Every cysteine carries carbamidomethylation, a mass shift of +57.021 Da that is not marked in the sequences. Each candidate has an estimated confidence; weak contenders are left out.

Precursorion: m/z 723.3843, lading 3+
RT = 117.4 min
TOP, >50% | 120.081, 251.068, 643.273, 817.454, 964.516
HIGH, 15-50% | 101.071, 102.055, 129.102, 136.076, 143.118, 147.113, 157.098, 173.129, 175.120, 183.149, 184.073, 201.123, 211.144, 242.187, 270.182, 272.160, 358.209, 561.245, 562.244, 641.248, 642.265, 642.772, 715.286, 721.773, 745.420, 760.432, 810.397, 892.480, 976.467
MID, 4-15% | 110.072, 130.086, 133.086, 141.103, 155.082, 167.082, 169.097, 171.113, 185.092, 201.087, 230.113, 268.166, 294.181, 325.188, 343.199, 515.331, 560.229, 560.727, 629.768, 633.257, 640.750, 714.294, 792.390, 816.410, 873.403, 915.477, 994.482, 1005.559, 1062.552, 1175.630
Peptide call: SPPALDASAPSPIFGGSTGGLLR
Posterior probability: 0.90
Modified residues: none
Chemical formula: C96H154N26O31
Mass error: +1.7 ppm
Intensity explained: 28%
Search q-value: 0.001
Fragment matches: 120.081 is F immonium, 817.454 is y9, 964.516 is y10, 175.120 is y1, 810.397 is b9, 760.432 is y8, 976.467 is b11-18, 157.098 is a2, 185.092 is b2, 792.390 is b9-18, 515.331 is y5, 994.482 is b11, 167.082 is b2-18, 230.113 is internal-ASA

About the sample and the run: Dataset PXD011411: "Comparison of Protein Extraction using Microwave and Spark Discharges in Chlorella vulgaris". The sample analysed here came from Chlorella vulgaris. Recorded for this sample: material: whole cells; treatment: spark discharge; extract: pellet; time: directly processed. Proteins were cut into peptides with trypsin. Run on Q Exactive, fragmented with HCD.